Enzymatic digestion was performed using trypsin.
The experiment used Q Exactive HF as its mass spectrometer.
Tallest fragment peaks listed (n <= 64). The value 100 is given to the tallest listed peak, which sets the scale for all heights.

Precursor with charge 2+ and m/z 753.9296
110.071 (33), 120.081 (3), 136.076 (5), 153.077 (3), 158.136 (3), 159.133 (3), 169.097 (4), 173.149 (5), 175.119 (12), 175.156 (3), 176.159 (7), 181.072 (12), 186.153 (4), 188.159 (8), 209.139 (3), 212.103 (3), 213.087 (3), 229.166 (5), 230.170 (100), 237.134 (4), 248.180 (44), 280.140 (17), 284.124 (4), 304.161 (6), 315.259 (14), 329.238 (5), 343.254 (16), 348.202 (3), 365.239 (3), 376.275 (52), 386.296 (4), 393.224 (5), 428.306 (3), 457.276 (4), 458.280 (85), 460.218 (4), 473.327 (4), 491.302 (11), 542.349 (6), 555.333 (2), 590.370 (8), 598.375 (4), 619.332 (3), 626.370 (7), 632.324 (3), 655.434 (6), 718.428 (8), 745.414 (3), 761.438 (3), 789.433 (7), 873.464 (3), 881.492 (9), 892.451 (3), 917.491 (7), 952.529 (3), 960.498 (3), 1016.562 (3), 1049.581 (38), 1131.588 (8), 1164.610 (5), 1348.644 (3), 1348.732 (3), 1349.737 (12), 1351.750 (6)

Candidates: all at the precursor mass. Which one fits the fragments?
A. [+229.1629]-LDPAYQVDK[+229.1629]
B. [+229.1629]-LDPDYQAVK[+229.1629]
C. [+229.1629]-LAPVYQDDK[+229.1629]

Selected: A, [+229.1629]-LDPAYQVDK[+229.1629].

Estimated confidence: 99%
Peak assignments:
136.076,imm(Y)
169.097,internal PA
213.087,internal DP
230.170,tag ion
284.124,internal DPA
315.259,a1
343.254,b1
376.275,y1
458.280,b2
460.218,internal PAYQ
491.302,y2
555.333,b3
590.370,y3
598.375,a4
626.370,b4
718.428,y4
745.414,parent-NH3++
761.438,a5
789.433,b5
881.492,y5
917.491,b6
952.529,y6
1016.562,b7
1049.581,y7
1131.588,b8
1164.610,y8